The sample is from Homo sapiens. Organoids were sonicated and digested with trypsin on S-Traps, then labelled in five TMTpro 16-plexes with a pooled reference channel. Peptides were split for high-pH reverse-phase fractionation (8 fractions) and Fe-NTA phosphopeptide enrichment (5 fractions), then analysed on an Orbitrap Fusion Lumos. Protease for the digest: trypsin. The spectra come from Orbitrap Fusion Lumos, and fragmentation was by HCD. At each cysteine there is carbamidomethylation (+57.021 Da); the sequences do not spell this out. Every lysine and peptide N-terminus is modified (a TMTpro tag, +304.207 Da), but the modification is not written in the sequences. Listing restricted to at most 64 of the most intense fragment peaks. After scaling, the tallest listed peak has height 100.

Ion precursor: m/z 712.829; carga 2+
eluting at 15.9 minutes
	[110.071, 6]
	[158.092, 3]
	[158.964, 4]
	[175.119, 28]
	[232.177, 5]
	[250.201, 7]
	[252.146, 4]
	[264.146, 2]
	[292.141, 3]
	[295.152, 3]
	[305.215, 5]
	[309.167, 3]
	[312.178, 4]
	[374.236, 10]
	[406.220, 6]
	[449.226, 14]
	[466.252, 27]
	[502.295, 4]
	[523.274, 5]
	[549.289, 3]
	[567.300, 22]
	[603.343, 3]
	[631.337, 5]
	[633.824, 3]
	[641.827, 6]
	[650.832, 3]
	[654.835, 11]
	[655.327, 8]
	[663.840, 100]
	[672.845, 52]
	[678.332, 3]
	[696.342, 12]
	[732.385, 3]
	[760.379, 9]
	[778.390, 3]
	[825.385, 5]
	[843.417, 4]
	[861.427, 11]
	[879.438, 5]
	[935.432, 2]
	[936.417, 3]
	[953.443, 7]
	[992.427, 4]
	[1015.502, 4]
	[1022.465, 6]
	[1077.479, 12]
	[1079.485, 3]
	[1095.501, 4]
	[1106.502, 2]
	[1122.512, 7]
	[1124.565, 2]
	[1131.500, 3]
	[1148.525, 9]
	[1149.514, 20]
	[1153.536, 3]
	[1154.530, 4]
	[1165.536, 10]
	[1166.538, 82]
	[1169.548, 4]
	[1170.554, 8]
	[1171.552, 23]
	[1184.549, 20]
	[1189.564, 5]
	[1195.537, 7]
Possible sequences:
1) S[Phospho]QEETPGHR (very high, 99%)
Mods: phosphorylation on S1 | Chemical formula: C49[13C]7H91N16[15N]2O23P | Share of listed intensity explained: 42% | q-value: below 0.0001 | Source protein: Neurosecretory protein VGF (VGF, O15240) | Precursor neutral mass: 1423.643 Da
Fragment assignments:
	[110.071, 6] "immonium H"
	[158.092, 3] "y1-NH3"
	[158.964, 4] "unknown"
	[175.119, 28] "y1"
	[232.177, 5] "unknown"
	[250.201, 7] "unknown"
	[252.146, 4] "unknown"
	[264.146, 2] "unknown"
	[292.141, 3] "int. PGH"
	[295.152, 3] "y2-NH3"
	[305.215, 5] "cleaved tag"
	[309.167, 3] "unknown"
	[312.178, 4] "y2"
	[374.236, 10] "unknown"
	[406.220, 6] "unknown"
	[449.226, 14] "y4-NH3"
	[466.252, 27] "y4"
	[502.295, 4] "b2-H3PO4"
	[523.274, 5] "unknown"
	[549.289, 3] "y5-H2O"
	[567.300, 22] "y5"
	[603.343, 3] "unknown"
	[631.337, 5] "b3-H3PO4"
	[633.824, 3] "unknown"
	[641.827, 6] "unknown"
	[650.832, 3] "unknown"
	[654.835, 11] "unknown"
	[655.327, 8] "unknown"
	[663.840, 100] "precursor-H3PO4^2"
	[672.845, 52] "unknown"
	[678.332, 3] "y6-H2O"
	[696.342, 12] "y6"
	[732.385, 3] "unknown"
	[760.379, 9] "b4-H3PO4"
	[778.390, 3] "unknown"
	[825.385, 5] "y7"
	[843.417, 4] "unknown"
	[861.427, 11] "b5-H3PO4"
	[879.438, 5] "unknown"
	[935.432, 2] "y8-H2O"
	[936.417, 3] "y8-NH3"
	[953.443, 7] "y8"
	[992.427, 4] "unknown"
	[1015.502, 4] "b7-H3PO4"
	[1022.465, 6] "unknown"
	[1077.479, 12] "unknown"
	[1079.485, 3] "unknown"
	[1095.501, 4] "unknown"
	[1106.502, 2] "unknown"
	[1122.512, 7] "unknown"
	[1124.565, 2] "unknown"
	[1131.500, 3] "unknown"
	[1148.525, 9] "unknown"
	[1149.514, 20] "unknown"
	[1153.536, 3] "unknown"
	[1154.530, 4] "unknown"
	[1165.536, 10] "unknown"
	[1166.538, 82] "unknown"
	[1169.548, 4] "unknown"
	[1170.554, 8] "unknown"
	[1171.552, 23] "unknown"
	[1184.549, 20] "unknown"
	[1189.564, 5] "unknown"
	[1195.537, 7] "unknown"